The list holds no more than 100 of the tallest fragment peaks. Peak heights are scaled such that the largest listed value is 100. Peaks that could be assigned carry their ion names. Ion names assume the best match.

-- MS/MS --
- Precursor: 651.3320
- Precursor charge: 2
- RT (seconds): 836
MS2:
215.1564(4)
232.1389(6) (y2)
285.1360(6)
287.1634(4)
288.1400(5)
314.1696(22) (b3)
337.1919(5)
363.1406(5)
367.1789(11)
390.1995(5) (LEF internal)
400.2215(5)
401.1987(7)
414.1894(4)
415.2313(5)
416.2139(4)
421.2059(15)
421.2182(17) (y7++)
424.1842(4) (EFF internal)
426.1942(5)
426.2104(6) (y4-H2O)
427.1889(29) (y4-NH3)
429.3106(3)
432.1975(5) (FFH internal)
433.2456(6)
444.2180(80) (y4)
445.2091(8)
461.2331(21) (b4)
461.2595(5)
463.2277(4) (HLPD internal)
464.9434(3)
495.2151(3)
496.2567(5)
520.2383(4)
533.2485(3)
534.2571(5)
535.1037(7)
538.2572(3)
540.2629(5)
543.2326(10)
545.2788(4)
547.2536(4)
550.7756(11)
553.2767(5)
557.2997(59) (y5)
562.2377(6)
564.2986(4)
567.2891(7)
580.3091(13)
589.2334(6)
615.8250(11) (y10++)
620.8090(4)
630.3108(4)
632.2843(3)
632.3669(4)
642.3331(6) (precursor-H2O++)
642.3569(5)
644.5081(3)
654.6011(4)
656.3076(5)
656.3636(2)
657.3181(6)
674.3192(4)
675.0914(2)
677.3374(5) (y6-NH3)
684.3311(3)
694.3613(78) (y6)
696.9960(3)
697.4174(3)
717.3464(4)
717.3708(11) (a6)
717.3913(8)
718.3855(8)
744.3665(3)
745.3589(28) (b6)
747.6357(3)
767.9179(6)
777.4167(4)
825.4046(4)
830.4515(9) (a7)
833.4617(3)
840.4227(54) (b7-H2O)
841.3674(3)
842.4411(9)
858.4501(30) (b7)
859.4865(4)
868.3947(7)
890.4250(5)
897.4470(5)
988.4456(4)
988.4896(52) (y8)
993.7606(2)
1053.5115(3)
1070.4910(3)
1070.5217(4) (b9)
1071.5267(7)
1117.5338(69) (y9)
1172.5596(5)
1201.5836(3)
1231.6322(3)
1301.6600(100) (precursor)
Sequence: ALEFFHLPDGR, probability 99%
Elemental formula: C61H88N16O16
Calculated monoisotopic mass: 1300.6564 Da
Error: -5.4 ppm
Bonds covered: 8 of 10

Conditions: The protease used was trypsin.